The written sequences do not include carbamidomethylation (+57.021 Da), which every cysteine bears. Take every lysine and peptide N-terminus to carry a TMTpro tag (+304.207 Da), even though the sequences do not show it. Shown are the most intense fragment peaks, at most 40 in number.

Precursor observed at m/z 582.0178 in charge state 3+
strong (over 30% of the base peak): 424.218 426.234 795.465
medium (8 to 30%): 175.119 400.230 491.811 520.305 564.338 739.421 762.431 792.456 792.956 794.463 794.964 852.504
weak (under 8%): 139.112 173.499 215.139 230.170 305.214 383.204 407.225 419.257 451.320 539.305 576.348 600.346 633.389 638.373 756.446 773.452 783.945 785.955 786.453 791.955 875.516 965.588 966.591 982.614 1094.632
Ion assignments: 175.119 is y1+ +R; 400.230 is y3+ +PQ; 756.446 is y6+ +TVR; 982.614 is y8+ +LI; 491.811 is y8++; 419.257 is b1+ +N; 520.305 is b2+ +T; 633.389 is b3+ +L; 762.431 is b4+ +E; 875.516 is b5+ +L; 383.204 is y3-NH3+; 539.305 is y4-NH3+; 638.373 is y5-NH3+; 739.421 is y6-NH3+; 852.504 is y7-NH3+; 965.588 is y8-NH3+; 1094.632 is y9-NH3+; 576.348 is precursor-NH3+++; 305.214 is tag ion; 966.591 is y8-NH3+ isotope
Interpretation: NTLELITVRPQR
Reliability: 0.99
Modifications: only the fixed ones | Formula: C70[13C]7H135N21[15N]2O22 | Precursor error: -0.7 ppm | Intensity explained: 33% | Measured neutral mass: 1743.032 Da

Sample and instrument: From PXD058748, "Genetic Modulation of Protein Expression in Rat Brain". Organism of origin: Rattus norvegicus. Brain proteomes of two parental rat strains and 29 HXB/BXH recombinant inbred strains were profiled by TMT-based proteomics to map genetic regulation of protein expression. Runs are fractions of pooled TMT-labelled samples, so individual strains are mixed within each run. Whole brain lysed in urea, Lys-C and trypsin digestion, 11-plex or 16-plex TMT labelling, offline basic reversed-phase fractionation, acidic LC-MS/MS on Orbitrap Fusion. Sample details: material: whole brain. The protein sample was treated with trypsin for digestion. Instrument: Orbitrap Fusion (fragmentation by HCD).